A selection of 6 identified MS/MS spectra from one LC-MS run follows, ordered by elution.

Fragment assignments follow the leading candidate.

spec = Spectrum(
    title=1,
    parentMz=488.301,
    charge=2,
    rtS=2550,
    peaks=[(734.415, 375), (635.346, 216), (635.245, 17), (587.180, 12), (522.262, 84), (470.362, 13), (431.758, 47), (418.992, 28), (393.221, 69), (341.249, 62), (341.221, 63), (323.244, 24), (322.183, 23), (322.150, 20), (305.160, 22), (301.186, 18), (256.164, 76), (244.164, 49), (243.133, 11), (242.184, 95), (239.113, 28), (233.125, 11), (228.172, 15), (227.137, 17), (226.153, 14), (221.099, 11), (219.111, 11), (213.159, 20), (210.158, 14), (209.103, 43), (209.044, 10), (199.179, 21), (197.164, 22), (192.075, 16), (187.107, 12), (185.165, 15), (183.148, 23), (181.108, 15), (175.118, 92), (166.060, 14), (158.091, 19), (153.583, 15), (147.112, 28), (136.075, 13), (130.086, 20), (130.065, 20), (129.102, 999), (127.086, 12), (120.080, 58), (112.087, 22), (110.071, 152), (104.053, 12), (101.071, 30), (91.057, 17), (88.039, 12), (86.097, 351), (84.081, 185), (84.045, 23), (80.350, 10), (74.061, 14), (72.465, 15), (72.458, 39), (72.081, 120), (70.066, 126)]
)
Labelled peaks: 175.118 -> y1, 322.183 -> y2, 393.221 -> y3, 522.262 -> y4, 635.346 -> y5, 734.415 -> y6, 431.758 -> y7 2+, 242.184 -> b2, 341.249 -> b3, 158.091 -> y1-NH3, 305.160 -> y2-NH3, 323.244 -> b3-H2O, 185.165 -> internal-VL-CO, 213.159 -> internal-VL, 219.111 -> internal-AF, 243.133 -> internal-LE, 72.081 -> immonium V, 84.045 -> immonium E-H2O, 84.081 -> immonium K-NH3, 86.097 -> immonium L/I, 112.087 -> immonium R-NH3, 120.080 -> immonium F
Likeliest peptide: LKVLEAFR (prob. 99%)
Modifications: none
Bonds covered: 7 of 7
From protein: DNA-directed RNA polymerase subunit beta' (rpoC, A0A0K2G9J9)
Observed mass: 974.587 Da
Order taken from the database: none

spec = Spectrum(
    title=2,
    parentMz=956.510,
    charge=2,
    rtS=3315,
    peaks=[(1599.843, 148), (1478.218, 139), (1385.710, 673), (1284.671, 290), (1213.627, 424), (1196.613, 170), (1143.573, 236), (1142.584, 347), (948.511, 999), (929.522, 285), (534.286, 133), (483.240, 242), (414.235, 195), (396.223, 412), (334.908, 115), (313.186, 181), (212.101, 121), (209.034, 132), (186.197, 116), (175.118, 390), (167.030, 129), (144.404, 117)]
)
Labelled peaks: 175.118 -> y1, 948.511 -> y8, 1142.584 -> y10, 1213.627 -> y11, 1284.671 -> y12, 1385.710 -> y13, 1599.843 -> y15, 313.186 -> b3, 414.235 -> b4, 534.286 -> y9-H2O 2+, 396.223 -> b4-H2O
Likeliest peptide: LAQTITAAGHPSVTFIER (prob. 90%)
Modifications: none
Bonds covered: 8 of 17
From protein: UDP-N-acetylmuramate--L-alanine ligase (murC, A0A0K2G878)
Observed mass: 1911.005 Da
Order taken from the database: L1-Q3, G9-H10, P11-E17

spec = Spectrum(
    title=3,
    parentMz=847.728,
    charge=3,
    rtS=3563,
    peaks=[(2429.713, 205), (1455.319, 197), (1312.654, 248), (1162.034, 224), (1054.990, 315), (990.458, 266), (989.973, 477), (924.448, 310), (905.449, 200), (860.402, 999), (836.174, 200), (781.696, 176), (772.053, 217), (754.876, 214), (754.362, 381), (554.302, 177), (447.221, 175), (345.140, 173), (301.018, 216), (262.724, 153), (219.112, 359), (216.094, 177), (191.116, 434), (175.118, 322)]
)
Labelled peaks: 175.118 -> y1, 905.449 -> y8, 754.362 -> y13 2+, 860.402 -> y15 2+, 924.448 -> y16 2+, 989.973 -> y17 2+, 1162.034 -> y20 2+, 219.112 -> b2, 191.116 -> a2, 216.094 -> internal-TN, 345.140 -> internal-TNE
Likeliest peptide: AFTNEMKPDAYRPDTTAAAWER (prob. 90%)
Modifications: none
Bonds covered: 7 of 21
From protein: Putative Carboxymethylenebutenolidase (NITMOv2_2241, A0A0K2GDG4)
Observed mass: 2540.162 Da
Order taken from the database: A1-F2, T3-E5, P8-D9, A10-D14, T15-E21

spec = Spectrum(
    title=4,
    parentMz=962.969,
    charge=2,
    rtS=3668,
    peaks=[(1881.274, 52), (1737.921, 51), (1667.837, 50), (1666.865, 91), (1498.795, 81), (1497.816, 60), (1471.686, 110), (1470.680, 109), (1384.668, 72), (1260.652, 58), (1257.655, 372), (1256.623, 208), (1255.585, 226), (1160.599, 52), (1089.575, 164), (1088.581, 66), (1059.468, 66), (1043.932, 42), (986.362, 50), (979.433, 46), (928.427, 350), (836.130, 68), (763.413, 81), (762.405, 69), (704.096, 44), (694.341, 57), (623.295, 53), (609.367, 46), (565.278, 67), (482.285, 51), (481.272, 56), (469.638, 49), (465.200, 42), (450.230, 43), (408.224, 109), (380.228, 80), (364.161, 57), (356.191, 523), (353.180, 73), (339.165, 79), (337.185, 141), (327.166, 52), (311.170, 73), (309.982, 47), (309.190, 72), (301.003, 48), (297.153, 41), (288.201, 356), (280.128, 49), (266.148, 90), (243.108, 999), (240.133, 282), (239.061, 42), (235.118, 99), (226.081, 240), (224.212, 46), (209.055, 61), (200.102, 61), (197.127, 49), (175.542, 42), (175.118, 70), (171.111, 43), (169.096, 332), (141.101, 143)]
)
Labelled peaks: 565.278 -> y4, 928.427 -> y7, 1059.468 -> y8, 1255.585 -> y10, 1470.680 -> y13, 243.108 -> b2, 356.191 -> b3, 226.081 -> b2-NH3, 339.165 -> b3-NH3, 364.161 -> internal-PHE, 1471.686 -> y13 M+1
Likeliest peptide: NQIVSGAPVMPHETWMK (prob. 90%)
Modifications: none
Bonds covered: 7 of 16
From protein: UDP-3-O-acylglucosamine N-acyltransferase (lpxD, A0A0K2GBE5)
Observed mass: 1923.923 Da
Order taken from the database: N1-Q2, S5-A7, P8-V9, P11-E13, T14-K17

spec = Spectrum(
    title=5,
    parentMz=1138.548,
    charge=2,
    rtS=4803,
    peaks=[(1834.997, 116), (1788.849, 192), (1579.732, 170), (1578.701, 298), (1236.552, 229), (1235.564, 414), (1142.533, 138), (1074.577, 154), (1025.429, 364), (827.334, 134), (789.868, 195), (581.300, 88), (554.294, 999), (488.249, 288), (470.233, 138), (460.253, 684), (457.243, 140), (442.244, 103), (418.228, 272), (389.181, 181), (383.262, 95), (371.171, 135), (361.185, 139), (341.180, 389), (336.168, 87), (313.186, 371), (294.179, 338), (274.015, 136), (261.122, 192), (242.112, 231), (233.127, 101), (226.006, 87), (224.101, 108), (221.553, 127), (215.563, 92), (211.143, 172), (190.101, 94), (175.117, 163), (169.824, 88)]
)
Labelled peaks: 294.179 -> y2, 457.243 -> y3, 554.294 -> y4, 1578.701 -> y13, 789.868 -> y13 2+, 1788.849 -> y15, 389.181 -> b4, 488.249 -> b5, 371.171 -> b4-H2O, 470.233 -> b5-H2O, 361.185 -> a4, 460.253 -> a5, 224.101 -> internal-PSG-H2O, 242.112 -> internal-PSG, 336.168 -> internal-PTH, 341.180 -> internal-PSGV
Likeliest peptide: FPSGVPIPTHTDQMVDPYFK (prob. 90%)
Modifications: none
Bonds covered: 6 of 19
From protein: Putative Carboxymethylenebutenolidase (NITMOv2_2241, A0A0K2GDG4)
Observed mass: 2275.081 Da
Order taken from the database: F1-G4, P6-I7, P8-D16, F19-K20

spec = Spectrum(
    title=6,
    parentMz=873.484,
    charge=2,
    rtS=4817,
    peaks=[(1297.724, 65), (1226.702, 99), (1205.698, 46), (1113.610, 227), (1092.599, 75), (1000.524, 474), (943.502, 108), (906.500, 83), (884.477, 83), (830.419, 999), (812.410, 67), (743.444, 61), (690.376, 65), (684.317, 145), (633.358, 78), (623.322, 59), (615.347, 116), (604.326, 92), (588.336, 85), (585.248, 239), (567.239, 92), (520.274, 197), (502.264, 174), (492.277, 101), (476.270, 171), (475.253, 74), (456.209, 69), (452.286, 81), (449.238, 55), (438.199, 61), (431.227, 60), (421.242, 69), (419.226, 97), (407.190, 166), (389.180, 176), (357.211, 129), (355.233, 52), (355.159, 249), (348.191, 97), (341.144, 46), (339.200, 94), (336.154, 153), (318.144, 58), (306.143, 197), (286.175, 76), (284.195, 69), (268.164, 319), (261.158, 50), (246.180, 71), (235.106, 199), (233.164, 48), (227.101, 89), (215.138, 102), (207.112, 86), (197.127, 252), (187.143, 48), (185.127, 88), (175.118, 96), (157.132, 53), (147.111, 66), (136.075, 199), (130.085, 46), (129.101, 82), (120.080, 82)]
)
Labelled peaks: 147.111 -> y1, 246.180 -> y2, 476.270 -> y4, 604.326 -> y5, 830.419 -> y7, 943.502 -> y8, 1000.524 -> y9, 1113.610 -> y10, 1226.702 -> y11, 1297.724 -> y12, 215.138 -> b2, 286.175 -> b3, 449.238 -> b4, 520.274 -> b5, 633.358 -> b6, 129.101 -> y1-H2O, 130.085 -> y1-NH3, 357.211 -> y3-H2O, 812.410 -> y7-H2O, 197.127 -> b2-H2O, 268.164 -> b3-H2O, 431.227 -> b4-H2O, 502.264 -> b5-H2O, 615.347 -> b6-H2O, 187.143 -> a2, 421.242 -> a4, 492.277 -> a5, 157.132 -> internal-AL-CO, 185.127 -> internal-AL, 207.112 -> internal-AY-CO, 227.101 -> internal-PE, 235.106 -> internal-AY, 284.195 -> internal-LIG, 306.143 -> internal-AYA, 318.144 -> internal-TAY-H2O, 336.154 -> internal-TAY, 348.191 -> internal-YAL, 355.159 -> internal-PEQ, 355.233 -> internal-ALIG, 407.190 -> internal-TAYA, 419.226 -> internal-AYAL, 456.209 -> internal-PEQT, 585.248 -> internal-PEQTE, 684.317 -> internal-PEQTEV, 136.075 -> immonium Y
Likeliest peptide: LTAYALIGIPEQTEVK (prob. 99%)
Modifications: none
Bonds covered: 12 of 15
From protein: Uncharacterized protein (NITMOv2_2530, A0A0K2GDC5)
Observed mass: 1744.953 Da
Order taken from the database: L1-T2, P10-E11, T13-E14

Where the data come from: Origin (species): Nitrospira moscoviensis. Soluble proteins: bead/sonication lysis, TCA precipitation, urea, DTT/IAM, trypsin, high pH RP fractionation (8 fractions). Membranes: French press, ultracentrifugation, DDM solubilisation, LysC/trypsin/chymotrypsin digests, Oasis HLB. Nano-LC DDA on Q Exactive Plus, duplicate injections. Recorded for this sample: run type: fraction series; strain: M-1; genome: NZ_CP011801.1; material: cells; medium: NOB mineral salts medium with nitrite; setting: membrane bioreactor, steady state; extract: soluble protein fraction, high pH reversed-phase fractionated; fraction: high pH fraction 6. Protease used: trypsin.